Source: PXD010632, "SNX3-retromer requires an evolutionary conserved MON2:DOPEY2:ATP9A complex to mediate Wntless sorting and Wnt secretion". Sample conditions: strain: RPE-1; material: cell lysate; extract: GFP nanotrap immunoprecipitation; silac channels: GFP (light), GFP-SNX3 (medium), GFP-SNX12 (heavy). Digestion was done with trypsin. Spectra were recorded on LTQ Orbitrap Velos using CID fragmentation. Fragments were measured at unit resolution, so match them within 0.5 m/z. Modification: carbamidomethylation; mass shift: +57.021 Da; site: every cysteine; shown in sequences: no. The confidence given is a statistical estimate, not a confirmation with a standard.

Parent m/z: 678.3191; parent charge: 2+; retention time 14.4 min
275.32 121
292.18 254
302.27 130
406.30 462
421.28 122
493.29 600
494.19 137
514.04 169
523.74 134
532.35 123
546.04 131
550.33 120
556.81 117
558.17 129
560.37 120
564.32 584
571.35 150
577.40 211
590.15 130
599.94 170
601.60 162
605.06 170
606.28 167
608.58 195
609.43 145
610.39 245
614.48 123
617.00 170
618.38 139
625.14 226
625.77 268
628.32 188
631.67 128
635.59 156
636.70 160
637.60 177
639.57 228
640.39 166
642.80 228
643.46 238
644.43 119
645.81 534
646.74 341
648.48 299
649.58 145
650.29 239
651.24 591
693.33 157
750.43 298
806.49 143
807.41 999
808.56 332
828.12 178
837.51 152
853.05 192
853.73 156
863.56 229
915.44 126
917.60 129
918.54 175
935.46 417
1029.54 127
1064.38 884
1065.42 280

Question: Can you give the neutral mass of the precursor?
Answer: Applying (m/z − 1.00728) × 2 yields 1354.624 Da.

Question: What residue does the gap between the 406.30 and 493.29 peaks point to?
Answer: Subtraction gives 86.99, which matches the residue mass of serine (S) (87.03).

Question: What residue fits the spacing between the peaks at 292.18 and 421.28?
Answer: Delta = 129.10; match: glutamate (E) (residue mass 129.04).

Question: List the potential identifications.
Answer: YQEQGGEASPQR(+6)
Conf.: 99%

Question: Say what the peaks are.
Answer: 292.18 b2 | 406.30 y3 | 421.28 b3 | 493.29 y4 | 494.19 y4 isotope | 564.32 y5 | 606.28 b5 | 693.33 y6 | 750.43 y7 | 807.41 y8 | 808.56 y8 isotope | 935.46 y9 | 1064.38 y10 | 1065.42 y10 isotope

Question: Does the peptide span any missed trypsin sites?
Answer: None.

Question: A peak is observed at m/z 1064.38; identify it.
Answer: It is y10 at m/z 1064.38: the last 10 residues (EQGGEASPQR), charge 1+.

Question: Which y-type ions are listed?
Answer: y3, y4, y5, y6, y7, y8, y9 and y10.